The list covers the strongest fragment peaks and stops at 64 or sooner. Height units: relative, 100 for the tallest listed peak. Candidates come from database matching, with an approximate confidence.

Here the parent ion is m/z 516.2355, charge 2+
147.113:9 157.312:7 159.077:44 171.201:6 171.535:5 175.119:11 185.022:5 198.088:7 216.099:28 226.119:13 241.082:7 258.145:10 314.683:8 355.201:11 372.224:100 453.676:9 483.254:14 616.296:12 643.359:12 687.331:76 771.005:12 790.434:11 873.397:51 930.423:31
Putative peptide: TGGEADEPQK - very strong, 99%
Molecular formula: C41H66N12O19
Error: -0.3 ppm
Explained intensity: 81%
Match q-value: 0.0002
Stretches of unproven order: D6-E7, P8-Q9
Matched peaks:
  147.113 y1 +K
  372.224 y3 +PQ
  616.296 y5 +DE
  687.331 y6 +A
  873.397 y8 +GE
  930.423 y9 +G
  159.077 b2 +TG
  216.099 b3 +G
  258.145 y2-NH3
  355.201 y3-NH3
  483.254 y4-H2O
  198.088 b3-H2O
  226.119 internal-PQ

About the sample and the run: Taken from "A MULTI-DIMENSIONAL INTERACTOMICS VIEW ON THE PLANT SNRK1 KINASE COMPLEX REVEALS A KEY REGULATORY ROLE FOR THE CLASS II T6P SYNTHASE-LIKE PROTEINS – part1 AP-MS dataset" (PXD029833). Source organism: Arabidopsis thaliana. Enzymatic digestion was performed using trypsin.